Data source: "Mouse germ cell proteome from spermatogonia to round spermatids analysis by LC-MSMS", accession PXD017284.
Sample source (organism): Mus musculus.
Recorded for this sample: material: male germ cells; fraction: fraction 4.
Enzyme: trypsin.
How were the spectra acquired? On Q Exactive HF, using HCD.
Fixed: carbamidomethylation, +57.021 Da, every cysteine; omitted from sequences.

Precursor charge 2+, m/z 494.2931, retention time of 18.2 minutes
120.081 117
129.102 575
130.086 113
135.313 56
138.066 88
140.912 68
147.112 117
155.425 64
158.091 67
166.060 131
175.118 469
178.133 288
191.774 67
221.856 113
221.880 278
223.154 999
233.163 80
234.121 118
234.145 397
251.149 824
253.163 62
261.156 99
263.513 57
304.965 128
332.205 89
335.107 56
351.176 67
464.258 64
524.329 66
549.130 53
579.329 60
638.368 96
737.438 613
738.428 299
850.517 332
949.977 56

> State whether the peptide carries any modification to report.
No reportable modification.

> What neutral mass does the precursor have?
It comes to 986.572 Da, via (m/z − 1.00728) × 2.

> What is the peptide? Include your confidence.
HIVNHLVR
Probability: 0.99

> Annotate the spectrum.
223.154 a2+
251.149 b2+
737.438 y6+
175.118 y1+
850.517 y7+
638.368 y5+
332.205 b3-H2O+
351.176 VNH internal
158.091 y1-NH3+
524.329 y4+
464.258 b4+

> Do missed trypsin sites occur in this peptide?
No, none.

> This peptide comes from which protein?
Regulator of nonsense transcripts 1 (Upf1, Q9EPU0), residues 150 to 157.

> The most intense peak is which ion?
m/z 223.154 is identified as a2+, representing the first 2 residues (HI), charge 1+, minus CO.

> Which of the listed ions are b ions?
b2 and b4.